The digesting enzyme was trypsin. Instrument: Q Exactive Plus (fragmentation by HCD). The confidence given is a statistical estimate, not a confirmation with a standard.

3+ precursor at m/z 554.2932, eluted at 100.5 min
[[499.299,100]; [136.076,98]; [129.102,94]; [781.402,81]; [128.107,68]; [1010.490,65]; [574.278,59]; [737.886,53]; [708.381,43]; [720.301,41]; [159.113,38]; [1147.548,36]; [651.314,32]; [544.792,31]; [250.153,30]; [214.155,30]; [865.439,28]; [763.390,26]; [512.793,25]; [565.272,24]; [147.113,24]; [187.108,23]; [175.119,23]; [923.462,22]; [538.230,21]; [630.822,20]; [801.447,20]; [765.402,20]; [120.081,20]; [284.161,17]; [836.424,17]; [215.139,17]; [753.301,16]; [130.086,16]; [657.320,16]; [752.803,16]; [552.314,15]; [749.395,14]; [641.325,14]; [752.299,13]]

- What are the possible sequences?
  VSTLIHSSSSYPNLR - 99%

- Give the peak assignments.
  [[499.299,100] y4; [136.076,98] immonium Y; [129.102,94] ?; [781.402,81] y14^2; [128.107,68] ?; [1010.490,65] y9; [574.278,59] y10^2; [737.886,53] y13^2; [708.381,43] ?; [720.301,41] ?; [159.113,38] a2; [1147.548,36] y10; [651.314,32] ?; [544.792,31] ?; [250.153,30] y4^2; [214.155,30] ?; [865.439,28] ?; [763.390,26] ?; [512.793,25] ?; [565.272,24] y10-H2O^2; [147.113,24] ?; [187.108,23] b2; [175.119,23] y1; [923.462,22] y8; [538.230,21] ?; [630.822,20] y11^2; [801.447,20] ?; [765.402,20] ?; [120.081,20] ?; [284.161,17] ?; [836.424,17] y7; [215.139,17] int TL; [753.301,16] ?; [130.086,16] ?; [657.320,16] ?; [752.803,16] ?; [552.314,15] ?; [749.395,14] y6; [641.325,14] ?; [752.299,13] ?]